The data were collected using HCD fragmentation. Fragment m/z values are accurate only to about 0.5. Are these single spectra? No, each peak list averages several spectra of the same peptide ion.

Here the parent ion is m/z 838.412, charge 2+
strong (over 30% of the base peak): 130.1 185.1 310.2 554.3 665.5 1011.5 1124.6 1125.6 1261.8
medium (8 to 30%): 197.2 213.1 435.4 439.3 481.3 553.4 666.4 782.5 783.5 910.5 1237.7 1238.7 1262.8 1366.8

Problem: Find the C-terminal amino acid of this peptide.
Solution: Lysine, i.e. K.

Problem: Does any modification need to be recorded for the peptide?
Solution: No modifications to list.

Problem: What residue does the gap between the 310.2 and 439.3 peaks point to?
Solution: For a gap of 129.1, the match is glutamate (E), with residue mass 129.0.

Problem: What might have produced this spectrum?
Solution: ALETHLTQVEDEYK [99%]

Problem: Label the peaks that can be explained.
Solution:
185.1,b2
310.2,y2
439.3,y3
554.3,y4
665.5,b6
666.4,b6+i
782.5,y6
910.5,y7
1011.5,y8
1124.6,y9
1125.6,y9+i
1237.7,b11
1238.7,b11+i
1261.8,y10
1262.8,y10+i
1366.8,b12

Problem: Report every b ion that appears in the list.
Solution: b2, b6, b11 and b12.

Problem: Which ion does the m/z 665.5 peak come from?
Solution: Assignment for m/z 665.5: b6, i.e. the first 6 residues (ALETHL), charge 1+.

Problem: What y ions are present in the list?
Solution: y2, y3, y4, y6, y7, y8, y9 and y10.